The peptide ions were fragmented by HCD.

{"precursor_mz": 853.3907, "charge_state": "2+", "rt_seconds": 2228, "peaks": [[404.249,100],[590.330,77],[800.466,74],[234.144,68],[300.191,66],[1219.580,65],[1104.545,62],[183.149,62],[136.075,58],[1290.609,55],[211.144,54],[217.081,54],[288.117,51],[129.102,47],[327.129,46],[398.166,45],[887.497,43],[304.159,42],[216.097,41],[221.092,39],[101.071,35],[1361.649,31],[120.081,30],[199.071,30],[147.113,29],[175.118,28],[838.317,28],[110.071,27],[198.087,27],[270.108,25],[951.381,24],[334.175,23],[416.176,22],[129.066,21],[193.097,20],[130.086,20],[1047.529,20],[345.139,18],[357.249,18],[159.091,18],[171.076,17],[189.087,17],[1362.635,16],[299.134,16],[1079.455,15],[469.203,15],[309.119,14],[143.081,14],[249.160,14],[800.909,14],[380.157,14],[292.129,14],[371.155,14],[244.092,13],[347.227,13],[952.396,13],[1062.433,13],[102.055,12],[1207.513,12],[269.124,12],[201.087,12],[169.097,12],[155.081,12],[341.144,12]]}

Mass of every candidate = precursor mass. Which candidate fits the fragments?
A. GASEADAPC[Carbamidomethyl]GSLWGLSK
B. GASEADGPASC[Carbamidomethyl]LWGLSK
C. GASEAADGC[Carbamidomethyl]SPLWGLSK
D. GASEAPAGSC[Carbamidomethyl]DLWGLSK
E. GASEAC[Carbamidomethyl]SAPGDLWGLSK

C, i.e. GASEAADGC[Carbamidomethyl]SPLWGLSK. Matching the b and y ions to the spectrum gives 12 for A, 11 for B, 16 for C, 11 for D and 11 for E.

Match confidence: very likely, 90%
Marked peaks: 101.071 [a2+], 102.055 [imm E], 129.066 [b2+], 129.102 [y1-H2O+], 130.086 [y1-NH3+], 143.081 [internal-AA], 147.113 [y1+], 159.091 [imm W], 183.149 [internal-PL-CO], 189.087 [internal-SE-CO], 198.087 [b3-H2O+], 199.071 [internal-SE-H2O], 201.087 [internal-EA], 211.144 [internal-PL], 216.097 [b3+], 217.081 [internal-SE], 234.144 [y2+], 244.092 [internal-ADG], 270.108 [internal-ASE-H2O], 288.117 [internal-ASE], 327.129 [b4-H2O+], 345.139 [b4+], 347.227 [y3+], 398.166 [b5-H2O+], 404.249 [y4+], 416.176 [b5+], 469.203 [b6-H2O+], 590.330 [y5+], 800.466 [y7+], 887.497 [y8+], 1047.529 [y9+], 1104.545 [y10+], 1219.580 [y11+], 1290.609 [y12+], 1361.649 [y13+]